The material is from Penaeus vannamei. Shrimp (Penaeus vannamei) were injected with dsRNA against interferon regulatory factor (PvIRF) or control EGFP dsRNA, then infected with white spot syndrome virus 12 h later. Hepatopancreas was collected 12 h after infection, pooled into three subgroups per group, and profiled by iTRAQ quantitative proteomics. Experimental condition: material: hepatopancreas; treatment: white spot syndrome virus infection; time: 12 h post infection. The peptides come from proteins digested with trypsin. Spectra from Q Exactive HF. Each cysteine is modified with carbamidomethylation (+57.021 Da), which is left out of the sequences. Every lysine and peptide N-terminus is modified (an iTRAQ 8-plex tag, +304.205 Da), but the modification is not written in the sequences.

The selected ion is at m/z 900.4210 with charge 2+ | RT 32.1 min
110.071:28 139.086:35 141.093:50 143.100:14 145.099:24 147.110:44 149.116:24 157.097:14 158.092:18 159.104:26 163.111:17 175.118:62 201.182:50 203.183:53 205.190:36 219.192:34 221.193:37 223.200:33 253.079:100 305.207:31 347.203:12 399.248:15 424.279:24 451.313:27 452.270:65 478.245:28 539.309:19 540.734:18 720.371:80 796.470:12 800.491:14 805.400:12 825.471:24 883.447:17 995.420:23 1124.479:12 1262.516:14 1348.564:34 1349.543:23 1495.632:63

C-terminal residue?
Arginine (R).

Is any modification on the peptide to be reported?
Yes, list deamidation on N6.

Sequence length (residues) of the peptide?
It has 12 residues.

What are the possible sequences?
FSHECN(+0.98)LEMTAR
ID confidence: almost certain
Alternative assignments: nothing close

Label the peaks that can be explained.
175.118 is y1 | 347.203 is y3 | 478.245 is y4 | 720.371 is y6 | 995.420 is y8 | 1124.479 is y9 | 1348.564 is y11 | 539.309 is b2 | 805.400 is b4 | 540.734 is b6^2 | 158.092 is y1-NH3 | 424.279 is a1 | 110.071 is Imm-H

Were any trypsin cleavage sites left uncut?
Missed sites: 0.